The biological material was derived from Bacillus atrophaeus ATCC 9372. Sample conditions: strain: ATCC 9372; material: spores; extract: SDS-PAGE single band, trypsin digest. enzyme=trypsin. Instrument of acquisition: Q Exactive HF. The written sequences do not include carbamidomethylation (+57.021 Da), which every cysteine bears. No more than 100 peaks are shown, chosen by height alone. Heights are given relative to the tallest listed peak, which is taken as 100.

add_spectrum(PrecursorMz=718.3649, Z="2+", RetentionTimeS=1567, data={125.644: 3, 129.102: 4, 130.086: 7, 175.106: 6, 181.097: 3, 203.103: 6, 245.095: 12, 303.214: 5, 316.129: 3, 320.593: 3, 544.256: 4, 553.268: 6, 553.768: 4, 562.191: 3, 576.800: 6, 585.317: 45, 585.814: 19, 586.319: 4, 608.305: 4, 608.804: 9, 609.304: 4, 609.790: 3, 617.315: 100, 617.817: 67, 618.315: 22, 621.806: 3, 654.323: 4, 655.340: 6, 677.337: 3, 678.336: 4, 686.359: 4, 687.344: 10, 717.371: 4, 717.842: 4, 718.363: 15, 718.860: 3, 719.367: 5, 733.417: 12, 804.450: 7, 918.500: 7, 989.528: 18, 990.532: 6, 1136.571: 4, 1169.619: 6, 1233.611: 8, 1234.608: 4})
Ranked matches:
1. TTPM[+15.9949]ANASTIERK (99%)
PTMs: oxidation on M4 | Molecular formula: C58H102N18O22S | Precursor mass error: +1.1 ppm | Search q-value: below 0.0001 | Protein's organism: Bacillus atrophaeus
Peak identities: y2 at 303.214 | y6 at 733.417 | y7 at 804.450 | y8 at 918.500 | y9 at 989.528 | y10 at 1136.571 | y11 at 1233.611 | y11^2 at 617.315 | b2 at 203.103 | y1-H2O at 129.102 | y1-NH3 at 130.086 | y11-CH4SO at 1169.619 | y11-CH4SO^2 at 585.317 | y11-H2O^2 at 608.305 | y11-NH3^2 at 608.804 | a2 at 175.106 | prec-CH4SO^2 at 686.359 | prec^2 at 718.363 | internal PM[+15.9949] at 245.095 | y11-CH4SO^2 isotope at 585.814 | y11-CH4SO^2 2nd isotope at 586.319 | y11-NH3^2 isotope at 609.304 | y11^2 isotope at 617.817 | y11^2 2nd isotope at 618.315 | prec^2 isotope at 718.860 | prec^2 2nd isotope at 719.367 | y9 isotope at 990.532 | y11 isotope at 1234.608